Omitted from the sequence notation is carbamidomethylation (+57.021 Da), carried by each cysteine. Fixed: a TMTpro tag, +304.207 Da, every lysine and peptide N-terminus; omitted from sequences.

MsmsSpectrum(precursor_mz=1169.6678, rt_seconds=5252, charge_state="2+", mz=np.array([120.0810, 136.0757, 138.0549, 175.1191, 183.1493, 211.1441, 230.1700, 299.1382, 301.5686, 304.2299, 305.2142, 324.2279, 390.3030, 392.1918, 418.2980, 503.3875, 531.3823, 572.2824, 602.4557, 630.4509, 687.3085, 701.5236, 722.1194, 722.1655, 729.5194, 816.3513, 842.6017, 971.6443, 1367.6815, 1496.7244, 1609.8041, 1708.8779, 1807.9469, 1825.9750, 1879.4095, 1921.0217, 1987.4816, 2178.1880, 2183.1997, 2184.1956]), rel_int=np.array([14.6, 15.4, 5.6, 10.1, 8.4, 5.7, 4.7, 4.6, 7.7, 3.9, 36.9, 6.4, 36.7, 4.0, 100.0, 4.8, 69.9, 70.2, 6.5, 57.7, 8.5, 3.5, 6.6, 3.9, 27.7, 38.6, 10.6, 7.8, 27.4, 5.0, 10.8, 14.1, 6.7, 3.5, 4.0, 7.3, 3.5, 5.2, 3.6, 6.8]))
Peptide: ILVVIEPLLIDEDYYAR [0.99]
Formula: C104[13C]7H177N21[15N]2O31
Theoretical neutral mass: 2337.3156 Da
Precursor mass error: +2.3 ppm
Explained intensity: 88%
Bond coverage: 10 of 16
From protein: Splicing factor 3B subunit 1 (Sf3b1, G3V7T6)
Observed mass: 2337.321 Da
Residues whose order the peaks leave open: P7-D11, Y14-A16
Matched peaks:
- 136.0757: imm(Y)
- 175.1191: y(1)
- 183.1493: internal PL-CO
- 211.1441: internal PL
- 305.2142: cleaved tag
- 324.2279: internal PLL
- 390.3030: a(1)
- 392.1918: y(3)-NH3
- 418.2980: b(1)
- 503.3875: a(2)
- 531.3823: b(2)
- 572.2824: y(4)
- 602.4557: a(3)
- 630.4509: b(3)
- 687.3085: y(5)
- 701.5236: a(4)
- 729.5194: b(4)
- 816.3513: y(6)
- 842.6017: b(5)
- 971.6443: b(6)
- 1367.6815: y(11)
- 1496.7244: y(12)
- 1609.8041: y(13)
- 1708.8779: y(14)
- 1807.9469: y(15)
- 1921.0217: y(16)

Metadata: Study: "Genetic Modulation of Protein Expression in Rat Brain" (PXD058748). This sample is of Rattus norvegicus origin. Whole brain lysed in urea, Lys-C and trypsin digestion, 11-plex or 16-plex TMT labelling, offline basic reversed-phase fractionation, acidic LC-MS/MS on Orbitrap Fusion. enzyme=trypsin. MS instrument: Orbitrap Fusion | fragmentation: HCD.